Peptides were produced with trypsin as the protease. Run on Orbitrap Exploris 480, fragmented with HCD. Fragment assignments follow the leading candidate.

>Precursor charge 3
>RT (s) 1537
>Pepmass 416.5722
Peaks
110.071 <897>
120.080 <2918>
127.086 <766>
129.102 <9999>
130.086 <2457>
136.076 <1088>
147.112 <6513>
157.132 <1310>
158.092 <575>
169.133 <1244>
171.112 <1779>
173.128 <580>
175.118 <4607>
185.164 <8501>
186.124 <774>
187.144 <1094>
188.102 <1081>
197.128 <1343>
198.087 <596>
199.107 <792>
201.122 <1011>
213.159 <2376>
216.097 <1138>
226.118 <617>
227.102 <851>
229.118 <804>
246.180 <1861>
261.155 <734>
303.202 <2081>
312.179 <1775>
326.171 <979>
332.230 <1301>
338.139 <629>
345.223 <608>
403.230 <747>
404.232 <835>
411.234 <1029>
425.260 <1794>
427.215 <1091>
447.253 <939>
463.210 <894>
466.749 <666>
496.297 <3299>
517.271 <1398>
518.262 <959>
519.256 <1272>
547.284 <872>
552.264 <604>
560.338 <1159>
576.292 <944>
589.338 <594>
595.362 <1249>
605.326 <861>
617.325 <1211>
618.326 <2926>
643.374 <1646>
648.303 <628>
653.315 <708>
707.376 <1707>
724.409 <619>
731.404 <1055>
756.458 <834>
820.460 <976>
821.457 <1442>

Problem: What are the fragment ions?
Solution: y1-18 (129.10), a2 (185.16), y1 (147.11), y1-17 (130.09), b2 (213.16), y6 (707.38), y6-64 (643.37), y3 (332.23), y5 (560.34), y7 (820.46), y4 (447.25), y7-64 (756.46)

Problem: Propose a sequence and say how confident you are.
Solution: LVNTIM(+15.99)LDGKK [near certain, 99%]
Likely interfering peptide: TPVEPEVAIHR (3+, m/z 416.56): y1 (175.12), b2 (199.11), y2 (312.18), y3 (425.26), b4 (427.22), y4 (496.30), y5 (595.36), b6 (653.32), y6 (724.41), y7 (821.46)